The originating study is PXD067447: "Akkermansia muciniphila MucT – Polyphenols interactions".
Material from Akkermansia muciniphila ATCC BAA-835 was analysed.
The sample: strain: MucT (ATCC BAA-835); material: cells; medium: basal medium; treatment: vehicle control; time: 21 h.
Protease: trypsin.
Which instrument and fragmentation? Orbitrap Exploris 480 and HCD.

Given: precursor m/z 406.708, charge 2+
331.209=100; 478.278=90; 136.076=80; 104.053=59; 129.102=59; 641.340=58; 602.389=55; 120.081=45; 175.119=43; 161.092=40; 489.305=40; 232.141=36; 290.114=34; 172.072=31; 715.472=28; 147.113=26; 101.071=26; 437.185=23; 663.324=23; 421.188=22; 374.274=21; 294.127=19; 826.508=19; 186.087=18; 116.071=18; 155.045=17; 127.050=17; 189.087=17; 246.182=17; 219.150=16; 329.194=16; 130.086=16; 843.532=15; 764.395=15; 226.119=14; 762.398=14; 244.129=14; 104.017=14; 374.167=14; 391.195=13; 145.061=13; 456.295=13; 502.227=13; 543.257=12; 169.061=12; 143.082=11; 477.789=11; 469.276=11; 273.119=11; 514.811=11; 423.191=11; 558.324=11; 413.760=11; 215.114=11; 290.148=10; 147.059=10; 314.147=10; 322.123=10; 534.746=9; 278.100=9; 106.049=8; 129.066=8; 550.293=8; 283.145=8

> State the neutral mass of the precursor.
Using (m/z − 1.00728) × 2, the mass is 811.401 Da.

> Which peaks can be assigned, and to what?
175.119 is y1+, 232.141 is y2+, 331.209 is y3+, 478.278 is y4+, 641.340 is y5+, 172.072 is b2+, 215.114 is y2-NH3+, 155.045 is b2-NH3+, 120.081 is imm. F, 136.076 is imm. Y

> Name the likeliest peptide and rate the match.
#1 GNYFVGR, 99%
Apparently also in the isolation window: TSGQQLLDKVK (3+, m/z 406.24): 147.113 is y1+, 189.087 is b2+, 246.182 is y2+, 374.167 is b4+, 374.274 is y3+, 489.305 is y4+, 502.227 is b5+, 602.389 is y5+, 715.472 is y6+, 843.532 is y7+